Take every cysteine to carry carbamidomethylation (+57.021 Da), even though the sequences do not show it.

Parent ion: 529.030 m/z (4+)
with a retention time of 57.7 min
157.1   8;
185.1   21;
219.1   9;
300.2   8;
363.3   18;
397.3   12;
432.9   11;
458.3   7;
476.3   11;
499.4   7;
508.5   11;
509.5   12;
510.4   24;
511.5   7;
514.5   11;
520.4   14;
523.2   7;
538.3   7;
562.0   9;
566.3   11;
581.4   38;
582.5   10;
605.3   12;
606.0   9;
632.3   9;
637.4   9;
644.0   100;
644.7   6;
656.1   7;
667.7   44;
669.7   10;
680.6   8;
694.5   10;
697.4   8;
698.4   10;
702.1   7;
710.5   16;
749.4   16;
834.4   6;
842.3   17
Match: LADMWTDKLGCQLAIIHK
Assignment confidence: confident, 99%
Protein: Ribose-phosphate pyrophosphokinase (prs, U1F756); Organism: Cutibacterium granulosum; Residues the ladder does not order: D7-L9, C11-Q12, I16-K18
Peak annotations: 157.1 [a2]; 185.1 [b2]; 300.2 [b3]; 397.3 [y3]; 510.4 [y4]; 511.5 [y4 13C]; 520.4 [y9^2]; 562.0 [y14^3]; 566.3 [b10^2]; 581.4 [y5]; 582.5 [y5 13C]; 637.4 [b11-18^2]; 644.0 [y16^3]; 667.7 [y17^3]; 694.5 [y6]; 698.4 [y12^2]; 710.5 [b12^2]; 749.4 [y13^2]; 842.3 [y14^2]

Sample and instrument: Sample from Cutibacterium granulosum DSM 20700. Digestion protease: trypsin. The instrument was Orbitrap Fusion Lumos, and the fragmentation method was CID. MS2 resolution: low (0.5 m/z tolerance).